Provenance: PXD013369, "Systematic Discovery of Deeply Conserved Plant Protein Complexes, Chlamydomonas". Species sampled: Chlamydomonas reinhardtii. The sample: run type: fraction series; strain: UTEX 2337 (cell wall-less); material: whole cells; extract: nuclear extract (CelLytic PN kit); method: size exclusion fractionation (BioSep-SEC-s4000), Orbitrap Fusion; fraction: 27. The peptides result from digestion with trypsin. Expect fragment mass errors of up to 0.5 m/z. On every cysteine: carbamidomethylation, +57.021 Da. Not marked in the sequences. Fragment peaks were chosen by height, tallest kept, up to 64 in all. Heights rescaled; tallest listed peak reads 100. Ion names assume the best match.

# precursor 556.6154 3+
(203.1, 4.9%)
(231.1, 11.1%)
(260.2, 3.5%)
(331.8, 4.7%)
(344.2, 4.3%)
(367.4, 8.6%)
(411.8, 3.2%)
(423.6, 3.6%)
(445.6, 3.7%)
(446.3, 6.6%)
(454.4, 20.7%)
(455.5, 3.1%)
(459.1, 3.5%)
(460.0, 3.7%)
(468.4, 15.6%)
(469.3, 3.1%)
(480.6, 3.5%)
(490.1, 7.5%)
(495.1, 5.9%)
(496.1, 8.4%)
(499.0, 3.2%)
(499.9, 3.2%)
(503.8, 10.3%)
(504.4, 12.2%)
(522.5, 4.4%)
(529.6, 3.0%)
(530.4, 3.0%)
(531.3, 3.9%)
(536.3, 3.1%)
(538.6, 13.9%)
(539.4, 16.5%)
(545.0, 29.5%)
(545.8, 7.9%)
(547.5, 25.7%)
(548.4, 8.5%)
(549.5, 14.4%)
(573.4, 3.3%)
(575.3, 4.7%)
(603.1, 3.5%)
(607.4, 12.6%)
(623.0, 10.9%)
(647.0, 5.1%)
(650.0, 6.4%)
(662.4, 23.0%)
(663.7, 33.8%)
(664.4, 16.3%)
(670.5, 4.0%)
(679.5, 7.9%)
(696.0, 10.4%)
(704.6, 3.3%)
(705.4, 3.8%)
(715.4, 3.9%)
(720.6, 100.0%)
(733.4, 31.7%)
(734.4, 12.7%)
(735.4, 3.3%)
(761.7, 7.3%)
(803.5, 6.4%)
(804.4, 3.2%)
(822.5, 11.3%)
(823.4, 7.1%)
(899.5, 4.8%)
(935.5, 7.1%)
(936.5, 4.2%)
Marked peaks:
y2 +IK: 260.2
y4 +AD: 446.3
y5 +E: 575.3
y6 +S: 662.4
y7 +A: 733.4
y7²⁺: 367.4
b4: 536.3
b7 +DNG: 822.5
b7²⁺: 411.8
b8 +L: 935.5
b8²⁺: 468.4
b9²⁺ +A: 503.8
b10²⁺ +S: 547.5
b10-H2O²⁺: 538.6
b13-H2O²⁺: 696.0
y7 iso1: 734.4
b7 iso1: 823.4
b8 iso1: 936.5
Interpretation: KYMIDNGLASEADIK
Confidence: 0.99
PTMs: none; Molecular formula: C72H118N18O25S; Monoisotopic mass: 1666.8236 Da; Precursor mass error: +0.4 ppm; Matched intensity: 32%; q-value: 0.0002; Protein match: Pyruvate dehydrogenase E1 component subunit alpha (CHLRE_02g099850v5, A0A2K3E272); Residues: 390-404; Species: Chlamydomonas reinhardtii; Stretches of unproven order: K1-I4, D5-G7, A12-D13, I14-K15